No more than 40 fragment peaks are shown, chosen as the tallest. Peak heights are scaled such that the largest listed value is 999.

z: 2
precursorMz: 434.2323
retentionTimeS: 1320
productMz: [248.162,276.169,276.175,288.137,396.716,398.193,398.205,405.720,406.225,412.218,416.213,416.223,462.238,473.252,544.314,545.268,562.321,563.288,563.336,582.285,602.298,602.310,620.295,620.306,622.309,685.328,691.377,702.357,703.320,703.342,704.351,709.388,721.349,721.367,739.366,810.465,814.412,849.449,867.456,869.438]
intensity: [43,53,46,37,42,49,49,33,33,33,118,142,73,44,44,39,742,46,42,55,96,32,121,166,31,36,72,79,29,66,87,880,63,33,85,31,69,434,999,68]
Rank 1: GTFKGETK
Probability: 99%
Competing matches: none close
Monoisotopic mass: 866.4498 Da
Precursor mass error: +0.3 ppm
Backbone bonds with an ion: 5 of 7
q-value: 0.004
Observed mass: 866.450 Da
Termini: one end was not made by the enzyme
Order taken from the database: K4-E6
Peak assignments: 248.162 -> y2, 562.321 -> y5, 709.388 -> y6, 405.720 -> y7++, 620.306 -> b6, 721.349 -> b7, 416.213 -> y4-H2O, 544.314 -> y5-H2O, 691.377 -> y6-H2O, 396.716 -> y7-H2O++, 288.137 -> b3-H2O, 416.223 -> b4-H2O, 473.252 -> b5-H2O, 602.298 -> b6-H2O, 703.342 -> b7-H2O, 867.456 -> p, 276.169 -> FK internal, 462.238 -> FKGE internal, 406.225 -> y7++ 13C

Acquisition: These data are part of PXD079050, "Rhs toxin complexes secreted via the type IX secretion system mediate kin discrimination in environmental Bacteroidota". Sample from Chryseobacterium nematophagum. Recorded for this sample: material: culture supernatant (secreted proteins); genotype: wild type; time: overnight culture; extract: TCA precipitation. The protease used was trypsin. Instrument of acquisition: timsTOF HT.